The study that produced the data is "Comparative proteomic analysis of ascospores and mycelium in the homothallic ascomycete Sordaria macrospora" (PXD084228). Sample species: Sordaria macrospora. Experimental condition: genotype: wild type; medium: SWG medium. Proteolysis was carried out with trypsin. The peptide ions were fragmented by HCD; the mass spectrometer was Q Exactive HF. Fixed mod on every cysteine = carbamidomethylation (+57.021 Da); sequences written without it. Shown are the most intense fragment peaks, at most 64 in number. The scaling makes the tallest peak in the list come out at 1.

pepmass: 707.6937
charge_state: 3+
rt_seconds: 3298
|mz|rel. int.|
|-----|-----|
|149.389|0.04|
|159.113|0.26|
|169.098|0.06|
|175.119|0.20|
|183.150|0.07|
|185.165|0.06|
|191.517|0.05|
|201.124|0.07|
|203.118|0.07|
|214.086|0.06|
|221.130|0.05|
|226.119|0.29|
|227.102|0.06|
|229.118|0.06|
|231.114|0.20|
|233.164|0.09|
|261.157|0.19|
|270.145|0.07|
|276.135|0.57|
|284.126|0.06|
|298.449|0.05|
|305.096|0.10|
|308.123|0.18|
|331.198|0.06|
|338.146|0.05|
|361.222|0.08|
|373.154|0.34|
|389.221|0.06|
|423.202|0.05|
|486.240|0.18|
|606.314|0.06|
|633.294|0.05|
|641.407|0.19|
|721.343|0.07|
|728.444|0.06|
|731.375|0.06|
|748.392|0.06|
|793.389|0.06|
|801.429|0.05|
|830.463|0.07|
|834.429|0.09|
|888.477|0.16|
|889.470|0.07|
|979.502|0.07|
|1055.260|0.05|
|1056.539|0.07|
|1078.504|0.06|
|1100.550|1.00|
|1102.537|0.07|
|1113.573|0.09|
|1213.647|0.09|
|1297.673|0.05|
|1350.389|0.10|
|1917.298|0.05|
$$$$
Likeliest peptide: GAFLFPQM[Oxidation]IPDCSPAGLKR
ID confidence: 0.99
Modifications: oxidation on M8
Chemical formula: C95H149N25O26S2
Precursor error: +2.2 ppm
Share of listed intensity explained: 51%
Cleavages seen: 9 of 18
Measured neutral mass: 2120.059 Da
Order not shown by the fragments: G1-F3, P6-M8, P10-D11, P14-K18
Assigned peaks: 175.12 = y1, 226.12 = internal PAG, 276.14 = b3, 361.22 = a4, 373.15 = internal PQM[Oxidation], 389.22 = b4, 486.24 = internal PQM[Oxidation]I, 641.41 = y6, 728.44 = y7, 793.39 = y14(2+), 888.48 = y8, 1100.55 = y10, 1213.65 = y11